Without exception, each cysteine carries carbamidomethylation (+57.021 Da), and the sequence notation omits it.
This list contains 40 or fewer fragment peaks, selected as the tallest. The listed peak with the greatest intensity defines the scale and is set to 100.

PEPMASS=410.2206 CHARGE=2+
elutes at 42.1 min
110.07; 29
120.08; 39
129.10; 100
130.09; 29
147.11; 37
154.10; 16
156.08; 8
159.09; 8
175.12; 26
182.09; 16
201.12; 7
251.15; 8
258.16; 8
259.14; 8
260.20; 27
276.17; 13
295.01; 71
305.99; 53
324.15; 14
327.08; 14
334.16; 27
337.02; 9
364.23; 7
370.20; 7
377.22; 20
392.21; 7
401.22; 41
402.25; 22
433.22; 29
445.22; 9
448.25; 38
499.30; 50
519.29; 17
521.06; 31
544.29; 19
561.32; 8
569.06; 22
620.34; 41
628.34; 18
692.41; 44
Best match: QATAATTR, secure, 99%
Modified residues: none; Calculated monoisotopic mass: 818.4246 Da; Matched intensity: 22%; Bond coverage: 6 of 7; Protein: Diphthine methyltransferase (DPH7, Q9BTV6)
Fragment assignments: [(175.12, "y_1"), (182.09, "b_2-H2O"), (259.14, "y_2-NH3"), (276.17, "y_2"), (377.22, "y_3"), (401.22, "precursor-H2O++"), (448.25, "y_4"), (519.29, "y_5"), (620.34, "y_6")]

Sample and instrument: Source organism: Homo sapiens. Frag. method: HCD.